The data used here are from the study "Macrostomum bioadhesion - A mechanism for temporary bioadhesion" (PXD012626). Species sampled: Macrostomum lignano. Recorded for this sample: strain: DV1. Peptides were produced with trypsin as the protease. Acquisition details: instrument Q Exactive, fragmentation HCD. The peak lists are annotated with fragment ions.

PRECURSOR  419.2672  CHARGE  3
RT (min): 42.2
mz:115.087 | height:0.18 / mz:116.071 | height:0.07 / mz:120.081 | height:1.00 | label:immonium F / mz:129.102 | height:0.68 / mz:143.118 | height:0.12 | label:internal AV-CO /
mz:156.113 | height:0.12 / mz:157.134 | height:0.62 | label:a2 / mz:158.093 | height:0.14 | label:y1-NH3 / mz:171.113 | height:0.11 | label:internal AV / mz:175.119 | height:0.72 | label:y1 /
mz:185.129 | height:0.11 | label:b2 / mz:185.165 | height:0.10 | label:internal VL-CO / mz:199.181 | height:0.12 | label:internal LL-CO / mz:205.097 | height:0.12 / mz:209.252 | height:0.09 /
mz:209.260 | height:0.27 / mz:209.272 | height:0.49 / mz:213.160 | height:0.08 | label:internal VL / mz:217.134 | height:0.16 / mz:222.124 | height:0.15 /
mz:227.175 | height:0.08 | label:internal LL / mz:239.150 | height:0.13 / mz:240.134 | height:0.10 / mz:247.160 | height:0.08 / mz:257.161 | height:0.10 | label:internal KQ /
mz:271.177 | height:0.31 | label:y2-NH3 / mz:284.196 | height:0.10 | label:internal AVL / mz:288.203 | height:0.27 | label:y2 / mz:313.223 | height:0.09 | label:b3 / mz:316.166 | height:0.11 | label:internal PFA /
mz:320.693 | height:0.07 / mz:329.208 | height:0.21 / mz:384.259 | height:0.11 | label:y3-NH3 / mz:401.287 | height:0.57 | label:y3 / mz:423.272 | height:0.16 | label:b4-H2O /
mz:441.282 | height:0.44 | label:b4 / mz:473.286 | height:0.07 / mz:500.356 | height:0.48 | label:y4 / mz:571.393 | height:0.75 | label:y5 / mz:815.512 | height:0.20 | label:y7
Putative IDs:
#1 ALKQPFAVLLR (99%)
Modifications: none
Molecular formula: C60H102N16O13
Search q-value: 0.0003
Measured neutral mass: 1254.780 Da